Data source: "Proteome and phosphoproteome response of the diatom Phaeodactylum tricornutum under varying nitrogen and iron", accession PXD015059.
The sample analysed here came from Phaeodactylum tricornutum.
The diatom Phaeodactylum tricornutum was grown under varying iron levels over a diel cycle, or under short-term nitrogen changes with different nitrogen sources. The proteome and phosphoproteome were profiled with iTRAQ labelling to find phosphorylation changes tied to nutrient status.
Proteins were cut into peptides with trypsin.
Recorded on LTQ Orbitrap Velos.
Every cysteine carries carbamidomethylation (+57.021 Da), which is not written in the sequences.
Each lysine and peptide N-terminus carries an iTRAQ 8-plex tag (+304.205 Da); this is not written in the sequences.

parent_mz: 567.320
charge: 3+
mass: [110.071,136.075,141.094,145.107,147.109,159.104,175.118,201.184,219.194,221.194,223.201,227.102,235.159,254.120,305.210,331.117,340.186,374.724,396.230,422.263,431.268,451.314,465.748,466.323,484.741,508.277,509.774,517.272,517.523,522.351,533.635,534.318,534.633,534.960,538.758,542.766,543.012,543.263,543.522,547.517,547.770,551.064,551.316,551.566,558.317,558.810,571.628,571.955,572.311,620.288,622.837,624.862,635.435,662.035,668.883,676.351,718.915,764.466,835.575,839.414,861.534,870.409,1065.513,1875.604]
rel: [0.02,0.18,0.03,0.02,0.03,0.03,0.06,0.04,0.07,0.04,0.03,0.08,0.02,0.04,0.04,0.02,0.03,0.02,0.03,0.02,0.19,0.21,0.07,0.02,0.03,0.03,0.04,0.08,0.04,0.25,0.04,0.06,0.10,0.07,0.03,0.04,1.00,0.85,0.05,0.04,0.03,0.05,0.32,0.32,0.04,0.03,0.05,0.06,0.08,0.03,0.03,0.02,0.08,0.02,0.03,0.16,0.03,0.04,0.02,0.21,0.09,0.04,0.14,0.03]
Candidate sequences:
* QQDYPEIAK, 99%
Chemical formula: C62[13C]14H122N18[15N]2O23 | Matched intensity: 26% | Backbone bonds with an ion: 5 of 8 | Protein: Thioredoxin domain-containing protein (PTTT1_LOCUS3362, A0A8J9WZQ0) | Residues: 92-100 | Taxon: Phaeodactylum tricornutum | Residues whose order the peaks leave open: Q1-D3, P5-E6
Peak labels:
522.351: y2
451.314: y1
839.414: b4
431.268: y5++
136.075: imm. Y
676.351: b3
1065.513: b6
861.534: y5
635.435: y3
305.210: tag ion
340.186: int PEI
422.263: y5-H2O++